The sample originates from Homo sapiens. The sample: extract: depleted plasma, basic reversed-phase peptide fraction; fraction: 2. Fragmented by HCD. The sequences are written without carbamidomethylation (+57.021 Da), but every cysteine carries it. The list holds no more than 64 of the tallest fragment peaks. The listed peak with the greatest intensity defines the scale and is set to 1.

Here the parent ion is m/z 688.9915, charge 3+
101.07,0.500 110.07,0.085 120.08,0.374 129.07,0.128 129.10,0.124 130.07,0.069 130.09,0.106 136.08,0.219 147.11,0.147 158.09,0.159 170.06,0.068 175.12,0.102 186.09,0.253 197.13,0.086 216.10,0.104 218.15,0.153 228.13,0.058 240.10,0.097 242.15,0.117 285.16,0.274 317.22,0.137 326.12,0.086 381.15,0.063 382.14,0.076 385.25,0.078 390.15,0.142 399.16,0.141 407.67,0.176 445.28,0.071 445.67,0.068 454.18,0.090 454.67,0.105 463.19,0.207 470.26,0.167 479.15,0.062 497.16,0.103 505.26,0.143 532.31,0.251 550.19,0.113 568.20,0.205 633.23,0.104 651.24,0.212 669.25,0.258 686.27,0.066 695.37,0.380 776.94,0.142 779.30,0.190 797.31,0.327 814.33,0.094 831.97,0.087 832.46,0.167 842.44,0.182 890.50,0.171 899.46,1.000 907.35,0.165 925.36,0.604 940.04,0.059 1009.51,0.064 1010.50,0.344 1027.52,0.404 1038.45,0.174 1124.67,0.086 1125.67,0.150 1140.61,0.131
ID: EDHDATQQLQGFYSQVAK (99%)
Formula: C89H133N25O32; Theoretical neutral mass: 2063.9548 Da; Mass error: -1.1 ppm; Explained intensity: 78%; Protein match: Inter-alpha-trypsin inhibitor heavy chain H1 (ITIH1, P19827); Position in protein: 460-477; Residues the ladder does not order: E1-H3
Fragment assignments: 899.46 (y8) | 925.36 (b8) | 101.07 (immonium Q) | 1027.52 (y9) | 695.37 (y6) | 120.08 (immonium F) | 1010.50 (y9-NH3) | 797.31 (b7) | 669.25 (b6) | 186.09 (int. QG) | 532.31 (y5) | 136.08 (immonium Y) | 651.24 (b6-H2O) | 463.19 (b8 2+) | 568.20 (b5) | 779.30 (b7-H2O) | 842.44 (y7) | 1038.45 (b9) | 907.35 (b8-H2O) | 158.09 (int. QG-CO) | 218.15 (y2) | 147.11 (y1) | 505.26 (y9-H2O 2+) | 390.15 (b7-H2O 2+) | 399.16 (b7 2+) | 317.22 (y3) | 1140.61 (y10) | 129.10 (y1-H2O) | 242.15 (int. QL) | 550.19 (b5-H2O) | 130.09 (y1-NH3) | 454.67 (b8-NH3 2+) | 216.10 (int. SQ) | 497.16 (b4) | 454.18 (b8-H2O 2+) | 326.12 (b6-H2O 2+) | 110.07 (immonium H) | 382.14 (b3) | 445.28 (y4) | 1009.51 (y9-H2O) | 479.15 (b4-H2O) | 228.13 (int. QV)